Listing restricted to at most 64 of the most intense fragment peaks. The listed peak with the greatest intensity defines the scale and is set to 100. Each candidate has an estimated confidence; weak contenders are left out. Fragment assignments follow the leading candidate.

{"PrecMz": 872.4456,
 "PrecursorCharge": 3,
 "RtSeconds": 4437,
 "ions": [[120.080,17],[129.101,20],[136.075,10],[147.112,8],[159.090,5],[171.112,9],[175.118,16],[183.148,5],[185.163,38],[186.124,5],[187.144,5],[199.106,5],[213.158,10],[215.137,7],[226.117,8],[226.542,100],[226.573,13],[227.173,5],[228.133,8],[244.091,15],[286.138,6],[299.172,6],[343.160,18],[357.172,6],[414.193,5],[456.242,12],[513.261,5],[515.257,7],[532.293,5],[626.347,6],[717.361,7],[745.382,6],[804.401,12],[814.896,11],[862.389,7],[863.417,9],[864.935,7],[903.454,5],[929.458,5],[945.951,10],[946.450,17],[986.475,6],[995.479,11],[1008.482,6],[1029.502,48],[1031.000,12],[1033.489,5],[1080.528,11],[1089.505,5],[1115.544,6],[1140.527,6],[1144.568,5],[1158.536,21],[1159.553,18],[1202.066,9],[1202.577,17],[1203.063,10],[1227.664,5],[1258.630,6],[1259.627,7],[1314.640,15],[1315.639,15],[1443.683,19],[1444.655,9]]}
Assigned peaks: 120.080 [F immonium] | 159.090 [W immonium] | 171.112 [AV internal] | 175.118 [y1] | 185.163 [a2] | 186.124 [GK internal] | 213.158 [b2] | 226.117 [PQ internal] | 228.133 [QV internal] | 244.091 [DGA internal] | 286.138 [LDG internal] | 299.172 [GAVA internal] | 343.160 [DGAV internal] | 456.242 [b5] | 515.257 [y8^2] | 626.347 [b7] | 717.361 [y5] | 804.401 [y6] | 814.896 [y14^2] | 863.417 [y15-H2O^2] | 945.951 [y16^2] | 946.450 [y16^2 iso1] | 986.475 [y17-H2O^2] | 995.479 [y17^2] | 1029.502 [y8] | 1031.000 [y18^2] | 1080.528 [y19^2] | 1140.527 [y9-H2O] | 1144.568 [y21^2] | 1158.536 [y9] | 1202.066 [y22^2] | 1202.577 [y22^2 iso1] | 1258.630 [y23^2] | 1314.640 [y11] | 1315.639 [y11 iso1] | 1443.683 [y12]
Match: VLDGAVAVFDGKEGVEPQSEQVWR, probability 0.99
Modifications: none
Formula: C116H179N31O38
Calculated monoisotopic mass: 2614.3027 Da
Mass error: +4.7 ppm
Matched intensity: 60%
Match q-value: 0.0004
Order taken from the database: G4-A5, F9-D10, G11-K12, G14-V15, P17-Q18, E20-W23

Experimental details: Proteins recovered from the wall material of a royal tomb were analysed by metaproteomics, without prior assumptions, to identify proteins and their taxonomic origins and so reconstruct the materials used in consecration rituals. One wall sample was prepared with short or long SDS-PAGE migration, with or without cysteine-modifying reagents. The sample: material: tomb wall material. Peptides were generated by digestion with trypsin. Instrument | Orbitrap Exploris 480.